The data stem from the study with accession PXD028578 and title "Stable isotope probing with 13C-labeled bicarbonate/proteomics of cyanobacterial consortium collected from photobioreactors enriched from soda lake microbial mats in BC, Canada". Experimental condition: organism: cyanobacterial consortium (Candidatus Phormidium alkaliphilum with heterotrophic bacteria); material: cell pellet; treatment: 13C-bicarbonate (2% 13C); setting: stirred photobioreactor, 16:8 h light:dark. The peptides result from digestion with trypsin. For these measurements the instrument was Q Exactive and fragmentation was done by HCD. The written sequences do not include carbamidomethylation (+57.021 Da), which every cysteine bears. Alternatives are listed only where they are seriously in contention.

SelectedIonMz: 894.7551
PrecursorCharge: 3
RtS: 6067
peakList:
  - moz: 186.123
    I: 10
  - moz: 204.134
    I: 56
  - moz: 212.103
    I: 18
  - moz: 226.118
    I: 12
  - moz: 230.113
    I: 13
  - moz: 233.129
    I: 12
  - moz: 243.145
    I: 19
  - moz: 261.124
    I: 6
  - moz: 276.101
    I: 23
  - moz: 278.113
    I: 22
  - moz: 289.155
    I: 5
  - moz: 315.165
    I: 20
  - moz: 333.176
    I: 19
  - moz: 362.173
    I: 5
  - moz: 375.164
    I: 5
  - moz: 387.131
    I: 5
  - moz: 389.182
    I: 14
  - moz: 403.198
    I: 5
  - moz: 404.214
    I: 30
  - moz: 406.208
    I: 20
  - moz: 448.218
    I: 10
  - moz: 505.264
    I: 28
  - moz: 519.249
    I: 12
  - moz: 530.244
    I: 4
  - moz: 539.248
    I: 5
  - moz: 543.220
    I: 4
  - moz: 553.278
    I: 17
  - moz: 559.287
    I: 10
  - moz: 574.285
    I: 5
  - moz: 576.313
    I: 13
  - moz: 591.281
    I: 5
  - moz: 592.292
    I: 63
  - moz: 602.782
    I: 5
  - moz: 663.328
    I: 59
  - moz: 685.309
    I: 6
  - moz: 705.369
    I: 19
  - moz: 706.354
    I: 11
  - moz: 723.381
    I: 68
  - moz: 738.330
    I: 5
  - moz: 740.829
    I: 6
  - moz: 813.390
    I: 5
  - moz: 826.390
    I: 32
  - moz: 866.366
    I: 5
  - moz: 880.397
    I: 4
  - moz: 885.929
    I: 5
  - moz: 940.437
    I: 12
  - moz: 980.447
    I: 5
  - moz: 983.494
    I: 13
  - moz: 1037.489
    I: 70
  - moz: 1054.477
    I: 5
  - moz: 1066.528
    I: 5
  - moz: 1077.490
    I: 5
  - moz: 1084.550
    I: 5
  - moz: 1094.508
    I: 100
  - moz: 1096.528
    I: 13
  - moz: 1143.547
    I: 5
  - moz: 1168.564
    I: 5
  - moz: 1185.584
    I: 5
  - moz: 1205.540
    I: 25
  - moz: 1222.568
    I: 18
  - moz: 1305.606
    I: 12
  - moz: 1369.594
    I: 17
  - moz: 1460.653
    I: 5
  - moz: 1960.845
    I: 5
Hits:
  AVYNKFPYTTQM[Oxidation]QGPNYASTAEGK, probability 99%
PTMs: oxidation on M12; Monoisotopic mass: 2681.2432 Da; Intensity explained: 90%; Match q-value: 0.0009; Peptide ends: one end was not made by the enzyme; Stretches of unproven order: A1-N4, P7-Y8, G23-K24
Interpreted peaks:
186.123  y2-H2O
204.134  y2
212.103  internal PN
230.113  internal TQ
233.129  internal PY-CO
243.145  internal NK
261.124  internal PY
276.101  internal QM[Oxidation]
278.113  internal YN
315.165  y3-H2O
333.176  y3
362.173  internal PYT
375.164  internal PNY
404.214  y4
406.208  internal YNK
448.218  b4
505.264  y5
519.249  y10++
539.248  y11-NH3++
553.278  internal YNKF
559.287  b5-NH3
574.285  y6-H2O
576.313  b5
591.281  internal PYTTQ
592.292  y6
602.782  y12-H2O++
663.328  y7
685.309  y13++
705.369  b6-H2O
706.354  b6-NH3
723.381  b6
740.829  y14-NH3++
826.390  y8
940.437  y9
980.447  y18++
983.494  b8
1037.489  y10
1066.528  b9-H2O
1077.490  y11-NH3
1084.550  b9
1094.508  y11
1168.564  b10-NH3
1185.584  b10
1205.540  y12-NH3
1222.568  y12
1305.606  y13-CH4SO
1369.594  y13